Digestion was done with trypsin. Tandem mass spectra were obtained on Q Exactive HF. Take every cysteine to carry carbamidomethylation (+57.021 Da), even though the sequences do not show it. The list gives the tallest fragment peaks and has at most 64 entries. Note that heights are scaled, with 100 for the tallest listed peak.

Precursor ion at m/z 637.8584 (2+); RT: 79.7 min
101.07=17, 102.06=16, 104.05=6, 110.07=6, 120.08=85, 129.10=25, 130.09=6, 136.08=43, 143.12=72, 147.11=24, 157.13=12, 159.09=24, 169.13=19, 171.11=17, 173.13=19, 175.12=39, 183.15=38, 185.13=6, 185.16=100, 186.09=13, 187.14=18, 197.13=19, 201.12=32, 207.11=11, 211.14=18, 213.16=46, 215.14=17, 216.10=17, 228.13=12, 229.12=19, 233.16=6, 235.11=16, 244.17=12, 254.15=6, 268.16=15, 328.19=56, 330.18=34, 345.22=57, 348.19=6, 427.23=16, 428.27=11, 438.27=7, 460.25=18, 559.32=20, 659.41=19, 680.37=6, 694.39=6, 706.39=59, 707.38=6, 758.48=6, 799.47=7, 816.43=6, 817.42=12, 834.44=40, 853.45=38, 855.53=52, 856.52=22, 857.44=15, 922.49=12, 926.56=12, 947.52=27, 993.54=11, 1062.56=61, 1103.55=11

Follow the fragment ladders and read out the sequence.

The precursor sits at m/z 637.8584 with charge 2+, so the neutral mass is 1273.702 Da.

The y series goes from the C-terminus, and its starting value is water plus a proton (19.018):
y1 175.12: +156.10 = R
y3 345.22: +170.10 = perhaps A + V, or G + L/I (order unknown)
y4 460.25: +115.03 = D
y5 559.32: +99.07 = V
y6 706.39: +147.07 = F
y7 834.44: +128.05 = Q
y8 947.52: +113.08 = L/I
y9 1062.56: +115.04 = D
Gap from the last y ion to MH+: 212.15 = perhaps L/I + V (order unknown)

b series, N-terminal residue first, counted from a proton (1.007):
b2 213.16: +212.15 = perhaps L/I + V (order unknown)
b3 328.19: +115.03 = D

These steps get as far as {212.15}DLQFVD{170.10}R, leaving the gaps open. Each L may be isoleucine.

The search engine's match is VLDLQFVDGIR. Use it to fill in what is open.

212.15 Da is VL, whose residues add up to 212.152.
170.10 Da is GI, whose residues add up to 170.106.
Whole peptide: calculated 1273.703 Da, measured 1273.702.

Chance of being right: 99%
Assigned peaks:
* 101.07 = immonium Q
* 120.08 = immonium F
* 143.12 = int GI-CO
* 171.11 = int GI
* 175.12 = y1
* 185.16 = a2
* 201.12 = int LD-CO
* 213.16 = b2
* 229.12 = int LD
* 328.19 = b3
* 345.22 = y3
* 460.25 = y4
* 559.32 = y5
* 706.39 = y6
* 816.43 = y7-H2O
* 817.42 = y7-NH3
* 834.44 = y7
* 947.52 = y8
* 1062.56 = y9
Probable co-eluting peptide: FSLAPVAVALSAK [z=2] - y1 147.11, b2 235.11, b3 348.19, y7 659.41, y8 758.48, y9 855.53